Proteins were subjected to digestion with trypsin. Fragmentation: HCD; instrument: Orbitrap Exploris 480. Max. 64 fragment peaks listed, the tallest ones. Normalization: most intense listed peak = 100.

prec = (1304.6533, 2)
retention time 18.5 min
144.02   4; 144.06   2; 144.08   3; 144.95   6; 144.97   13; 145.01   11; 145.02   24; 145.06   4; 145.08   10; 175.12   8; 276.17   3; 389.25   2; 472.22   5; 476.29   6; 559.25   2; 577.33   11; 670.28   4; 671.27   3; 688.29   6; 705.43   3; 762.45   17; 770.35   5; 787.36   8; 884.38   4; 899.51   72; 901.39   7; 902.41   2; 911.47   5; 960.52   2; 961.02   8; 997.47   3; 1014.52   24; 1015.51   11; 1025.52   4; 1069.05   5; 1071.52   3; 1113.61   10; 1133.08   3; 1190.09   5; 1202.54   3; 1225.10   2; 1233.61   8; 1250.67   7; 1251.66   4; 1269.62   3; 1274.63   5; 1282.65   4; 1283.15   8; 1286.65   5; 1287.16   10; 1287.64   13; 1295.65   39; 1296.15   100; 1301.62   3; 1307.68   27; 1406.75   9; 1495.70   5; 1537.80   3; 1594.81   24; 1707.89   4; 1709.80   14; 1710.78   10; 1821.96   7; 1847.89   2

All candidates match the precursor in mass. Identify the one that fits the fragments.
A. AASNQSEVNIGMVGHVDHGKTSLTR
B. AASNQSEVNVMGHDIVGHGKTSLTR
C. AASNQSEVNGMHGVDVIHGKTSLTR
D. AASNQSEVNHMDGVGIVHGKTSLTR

Which one? A, AASNQSEVNIGMVGHVDHGKTSLTR. Matched ions (b and y): 34 for A, 23 for B, 23 for C and 24 for D.

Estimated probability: 99%
What each peak is:
y1: 175.12
y2: 276.17
y3: 389.25
y4: 476.29
y5: 577.33
y6: 705.43
y7: 762.45
y8: 899.51
y9: 1014.52
y10: 1113.61
y11: 1250.67
y12: 1307.68
y13: 1406.75
y14: 1537.80
y15: 1594.81
y16: 1707.89
y17: 1821.96
y17(2+): 911.47
y18(2+): 961.02
y19(2+): 1025.52
y20(2+): 1069.05
y21(2+): 1133.08
y22(2+): 1190.09
y23(2+): 1233.61
b5: 472.22
b6: 559.25
b7: 688.29
b8: 787.36
b9: 901.39
b11: 1071.52
b12: 1202.54
b13: 1301.62
b15: 1495.70
b17: 1709.80
y23-17(2+): 1225.10
b7-18: 670.28
b7-17: 671.27
b8-17: 770.35
b9-17: 884.38
b10-17: 997.47
p-18(2+): 1295.65
p-17(2+): 1296.15